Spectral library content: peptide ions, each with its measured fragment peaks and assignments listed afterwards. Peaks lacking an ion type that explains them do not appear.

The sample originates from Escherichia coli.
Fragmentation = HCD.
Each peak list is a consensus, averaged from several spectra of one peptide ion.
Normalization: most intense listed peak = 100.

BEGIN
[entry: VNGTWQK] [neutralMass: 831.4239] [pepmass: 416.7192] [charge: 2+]
#m/z	I	label
72.081	100	imm V
74.061	3	imm T
84.045	4	imm Q-NH3
84.081	19	imm K-NH3
101.071	3	imm Q
101.108	2	imm K
129.102	18	y1-H2O
130.087	9	y1-NH3
147.113	13	y1
159.092	10	imm W
186.124	3	a2
197.092	6	b2-NH3
214.119	5	b2
257.161	5	y2-H2O
258.145	7	y2-NH3
273.120	2	int. NGT
275.171	6	y2
461.250	6	y3
619.320	9	y5
716.336	6	y6-NH3
733.362	9	y6
END
Match probability: 0.99

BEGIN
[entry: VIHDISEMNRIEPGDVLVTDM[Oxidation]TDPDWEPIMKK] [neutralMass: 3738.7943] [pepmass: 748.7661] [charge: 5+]
#m/z	I	label
102.055	9	imm E
110.072	9	imm H
129.103	14	y1-H2O
147.113	13	y1
159.092	10	imm W
185.165	14	a2
270.109	21	int. PGD
350.222	8	b3
369.176	16	int. PGDV
406.250	8	y3
465.248	9	b4
572.296	19	y9 2+
578.337	10	b5
616.388	34	y5
719.362	35	b12 2+
727.419	8	y6-H2O
753.860	12	y12 2+
811.370	17	y13 2+
853.911	100	b15 2+
861.889	45	y14 2+
902.434	8	y15-H2O 2+
903.446	73	b16 2+
911.423	34	y15 2+
931.497	12	y7
959.985	26	b17 2+
967.974	8	y16 2+
1143.589	45	y9
1437.719	16	b12
END
Match probability: 0.99

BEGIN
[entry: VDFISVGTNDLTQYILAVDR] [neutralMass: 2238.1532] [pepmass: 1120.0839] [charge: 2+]
#m/z	I	label
171.113	6	int. AV
175.119	34	y1
201.123	5	int. IS
215.103	6	b2
263.102	10	int. DF
290.145	16	y2
362.171	57	b3
389.214	16	y3
447.263	6	a4
460.252	28	y4
475.253	5	b4
544.276	15	b5-H2O
573.339	25	y5
574.334	5	y5 iso1
686.424	9	y6
849.475	13	y7
977.536	11	y8
1078.587	23	y9
1191.663	16	y10
1306.694	19	y11
1420.742	19	y12
1521.783	18	y13
1522.807	6	y13 iso1
1560.792	10	y14-H2O
1561.788	14	y14-NH3
1578.811	100	y14
1677.867	27	y15
1764.915	38	y16
END
Match probability: 0.99